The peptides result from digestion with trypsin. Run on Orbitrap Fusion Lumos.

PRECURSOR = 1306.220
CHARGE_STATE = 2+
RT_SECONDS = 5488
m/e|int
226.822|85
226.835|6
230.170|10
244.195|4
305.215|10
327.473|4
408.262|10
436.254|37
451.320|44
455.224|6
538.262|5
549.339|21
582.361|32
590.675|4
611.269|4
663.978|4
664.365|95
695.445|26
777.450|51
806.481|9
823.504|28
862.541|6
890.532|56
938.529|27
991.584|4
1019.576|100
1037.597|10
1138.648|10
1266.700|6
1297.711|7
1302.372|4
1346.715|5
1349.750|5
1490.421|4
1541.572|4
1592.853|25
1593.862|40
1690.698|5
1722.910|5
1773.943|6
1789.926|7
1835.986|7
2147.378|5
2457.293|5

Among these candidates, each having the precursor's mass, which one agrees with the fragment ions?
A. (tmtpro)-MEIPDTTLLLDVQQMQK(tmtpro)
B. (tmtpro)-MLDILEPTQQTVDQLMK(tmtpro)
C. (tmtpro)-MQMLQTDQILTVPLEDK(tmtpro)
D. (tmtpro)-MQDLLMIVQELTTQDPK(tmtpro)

Choice B, (tmtpro)-MLDILEPTQQTVDQLMK(tmtpro).

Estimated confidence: 99%
Fragment ions:
1019.58	b6
664.37	b3
890.53	b5
777.45	b4
451.32	y1
1593.86	y11 13C
436.25	b1
582.36	y2
823.50	y4
938.53	y5
695.45	y3
1592.85	y11
549.34	b2
408.26	a1
305.22	tag ion
1037.60	y6
1138.65	y7
806.48	y4-NH3
1297.71	prec-NH3++
455.22	int(PTQQ)
1266.70	y8
862.54	a5
991.58	a6